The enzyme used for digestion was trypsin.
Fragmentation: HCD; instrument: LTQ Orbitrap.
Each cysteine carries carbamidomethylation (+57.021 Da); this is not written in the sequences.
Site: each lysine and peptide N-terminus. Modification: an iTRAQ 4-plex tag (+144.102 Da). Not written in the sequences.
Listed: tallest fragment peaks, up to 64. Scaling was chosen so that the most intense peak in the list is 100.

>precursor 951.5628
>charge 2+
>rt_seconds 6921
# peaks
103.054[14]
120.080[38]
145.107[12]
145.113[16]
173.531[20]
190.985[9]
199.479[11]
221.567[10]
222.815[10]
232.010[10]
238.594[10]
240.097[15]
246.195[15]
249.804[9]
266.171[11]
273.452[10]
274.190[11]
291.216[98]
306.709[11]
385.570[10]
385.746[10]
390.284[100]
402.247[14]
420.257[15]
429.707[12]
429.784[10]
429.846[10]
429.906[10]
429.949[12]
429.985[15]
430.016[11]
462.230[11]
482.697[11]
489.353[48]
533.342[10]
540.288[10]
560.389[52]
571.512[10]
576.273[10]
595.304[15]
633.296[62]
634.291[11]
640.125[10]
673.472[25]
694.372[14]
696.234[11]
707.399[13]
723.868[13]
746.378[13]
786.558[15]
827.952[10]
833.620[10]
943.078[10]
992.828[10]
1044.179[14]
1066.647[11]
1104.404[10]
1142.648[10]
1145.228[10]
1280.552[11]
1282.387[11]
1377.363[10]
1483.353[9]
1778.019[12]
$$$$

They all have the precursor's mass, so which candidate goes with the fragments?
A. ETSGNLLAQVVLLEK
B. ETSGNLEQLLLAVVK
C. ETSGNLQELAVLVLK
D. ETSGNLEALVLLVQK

ETSGNLEQLLLAVVK, option B.

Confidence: secure
Peak labels:
291.216	y1+
390.284	y2+
489.353	y3+
560.389	y4+
673.472	y5+
786.558	y6+
462.230	b3+
633.296	b5+
746.378	b6+
274.190	y1-NH3+